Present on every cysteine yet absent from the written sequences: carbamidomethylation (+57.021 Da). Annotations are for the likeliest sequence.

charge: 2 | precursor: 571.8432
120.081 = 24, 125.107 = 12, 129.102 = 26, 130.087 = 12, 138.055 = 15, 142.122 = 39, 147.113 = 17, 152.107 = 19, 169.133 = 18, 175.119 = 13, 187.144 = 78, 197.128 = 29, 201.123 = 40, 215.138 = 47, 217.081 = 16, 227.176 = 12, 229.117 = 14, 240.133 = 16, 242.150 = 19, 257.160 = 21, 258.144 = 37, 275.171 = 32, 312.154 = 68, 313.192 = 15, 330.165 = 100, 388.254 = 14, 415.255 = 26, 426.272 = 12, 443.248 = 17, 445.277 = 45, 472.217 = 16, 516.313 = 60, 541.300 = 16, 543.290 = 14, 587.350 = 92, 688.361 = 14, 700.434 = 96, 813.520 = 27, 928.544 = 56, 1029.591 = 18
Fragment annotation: y1 (147.11), y2 (275.17), y3 (388.25), y4 (445.28), y5 (516.31), y6 (587.35), y7 (700.43), y8 (813.52), y9 (928.54), y10 (1029.59), b2 (215.14), b3 (330.17), b4 (443.25), y1-H2O (129.10), y1-NH3 (130.09), y2-H2O (257.16), y2-NH3 (258.14), b2-H2O (197.13), b3-H2O (312.15), a2 (187.14), a4 (415.26), DI-CO internal (201.12), TD internal (217.08), IL internal (227.18), DI internal (229.12), LQ internal (242.15)
Plausible peptides:
1) LTDILAAGLQK	99%
Modifications: none | Elemental formula: C51H91N13O16 | Monoisotopic mass: 1141.6707 Da | Error: +1.0 ppm | Intensity explained: 81% | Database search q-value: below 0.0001 | Order not fixed by the main ion series: none

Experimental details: The protease used was trypsin. Instrument: Q Exactive (fragmentation by HCD).